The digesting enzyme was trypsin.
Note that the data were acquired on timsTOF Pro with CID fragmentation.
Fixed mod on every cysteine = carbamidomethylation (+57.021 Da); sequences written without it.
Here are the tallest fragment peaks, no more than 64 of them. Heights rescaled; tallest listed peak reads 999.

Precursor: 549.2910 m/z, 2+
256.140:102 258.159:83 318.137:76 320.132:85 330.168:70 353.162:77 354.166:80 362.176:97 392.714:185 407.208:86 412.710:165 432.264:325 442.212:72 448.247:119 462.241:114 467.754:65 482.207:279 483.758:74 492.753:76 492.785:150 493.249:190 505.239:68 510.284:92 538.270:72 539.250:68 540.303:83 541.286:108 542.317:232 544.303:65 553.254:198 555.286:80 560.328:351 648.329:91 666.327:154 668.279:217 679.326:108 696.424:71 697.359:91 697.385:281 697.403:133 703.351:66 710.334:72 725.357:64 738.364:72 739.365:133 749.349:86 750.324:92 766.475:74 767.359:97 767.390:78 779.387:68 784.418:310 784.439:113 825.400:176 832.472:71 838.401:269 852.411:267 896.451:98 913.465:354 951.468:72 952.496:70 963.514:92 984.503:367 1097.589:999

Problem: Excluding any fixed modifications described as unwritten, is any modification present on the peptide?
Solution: None.

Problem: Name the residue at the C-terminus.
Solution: Lysine, written K.

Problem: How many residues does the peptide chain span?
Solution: 9 amino acid residues.

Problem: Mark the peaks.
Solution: 1097.589 is prec, 984.503 is y8, 913.465 is y7, 560.328 is y4, 432.264 is y3, 784.418 is y6, 697.385 is y5, 482.207 is internal ESHQ, 852.411 is b7, 542.317 is y4-H2O, 392.714 is y6^2+, 666.327 is b6, 767.390 is y6-NH3, 353.162 is internal SHQ, 492.753 is y8^2+, 538.270 is b5, 951.468 is b8

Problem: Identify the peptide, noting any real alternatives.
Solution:
* LAESHQWVK | confident

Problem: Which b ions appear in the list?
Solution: b5, b6, b7 and b8.

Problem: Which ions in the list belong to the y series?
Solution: y3, y4, y5, y6, y7 and y8.

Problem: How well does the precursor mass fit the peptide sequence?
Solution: m/z (calc) = 549.2905; error = +0.8 ppm.